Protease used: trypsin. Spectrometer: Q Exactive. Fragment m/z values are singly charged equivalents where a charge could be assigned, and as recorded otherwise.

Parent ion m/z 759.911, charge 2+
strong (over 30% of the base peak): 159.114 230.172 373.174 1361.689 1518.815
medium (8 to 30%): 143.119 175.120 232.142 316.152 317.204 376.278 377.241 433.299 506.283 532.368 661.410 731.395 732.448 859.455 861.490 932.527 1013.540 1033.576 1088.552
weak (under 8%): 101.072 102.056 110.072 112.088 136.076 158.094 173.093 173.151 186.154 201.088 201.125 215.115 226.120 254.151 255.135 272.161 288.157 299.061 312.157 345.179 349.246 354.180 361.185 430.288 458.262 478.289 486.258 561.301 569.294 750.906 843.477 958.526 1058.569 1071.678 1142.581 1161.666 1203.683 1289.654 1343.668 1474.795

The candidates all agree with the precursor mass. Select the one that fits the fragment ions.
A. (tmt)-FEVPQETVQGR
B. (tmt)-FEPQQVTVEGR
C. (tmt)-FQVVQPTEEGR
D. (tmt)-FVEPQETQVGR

(tmt)-FEPQQVTVEGR (B). Matched b and y ions: 7 for A, 11 for B, 5 for C and 5 for D.

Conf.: 99%
Assigned peaks:
- 175.12: y1+
- 232.14: y2+
- 361.19: y3+
- 561.30: y5+
- 1013.54: y9+
- 1142.58: y10+
- 377.24: b1+
- 506.28: b2+
- 731.40: b4+
- 859.46: b5+
- 958.53: b6+
- 158.09: y1-NH3+
- 215.12: y2-NH3+
- 349.25: a1+
- 478.29: a2+
- 750.91: precursor-H2O++
- 1518.82: precursor+
- 354.18: internal PQQ
- 101.07: immonium Q
- 102.06: immonium E
- 112.09: immonium R-NH3
- 230.17: cleaved tag